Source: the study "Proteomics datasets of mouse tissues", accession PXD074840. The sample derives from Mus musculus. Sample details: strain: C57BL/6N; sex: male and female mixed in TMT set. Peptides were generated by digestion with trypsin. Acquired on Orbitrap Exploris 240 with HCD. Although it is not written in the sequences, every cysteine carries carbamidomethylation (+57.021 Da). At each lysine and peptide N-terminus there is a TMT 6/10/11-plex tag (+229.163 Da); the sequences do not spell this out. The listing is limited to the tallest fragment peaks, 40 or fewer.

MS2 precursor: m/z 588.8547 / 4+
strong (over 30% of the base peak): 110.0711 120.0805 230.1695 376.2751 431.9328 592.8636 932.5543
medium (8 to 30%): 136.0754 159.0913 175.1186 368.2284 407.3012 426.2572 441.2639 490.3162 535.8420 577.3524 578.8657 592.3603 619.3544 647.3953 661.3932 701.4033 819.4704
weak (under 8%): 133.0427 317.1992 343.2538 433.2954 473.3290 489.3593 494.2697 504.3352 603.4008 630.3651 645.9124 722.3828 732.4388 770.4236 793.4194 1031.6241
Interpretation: IIKPCNHVLSLSFPIR
Confidence: 99%
PTMs: only the fixed ones | Formula: C103[13C]8H184N26[15N]2O25S | Monoisotopic mass: 2351.3917 Da | Intensity explained: 61% | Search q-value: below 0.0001 | From protein: Glutamate dehydrogenase 1, mitochondrial (Glud1, P26443) | Observed mass: 2351.390 Da
Annotated peaks: H immonium = 110.0711; F immonium = 120.0805; C(cam) immonium = 133.0427; y_1 = 175.1186; tag ion = 230.1695; b_1 = 343.2538; y_3-NH3 = 368.2284; b_3^2 = 407.3012; b_7^3 = 441.2639; b_5^2 = 535.8420; b_6^2 = 592.8636; y_5 = 619.3544; b_7^2 = 661.3932; y_6 = 732.4388; y_7 = 819.4704; y_8 = 932.5543; y_9 = 1031.6241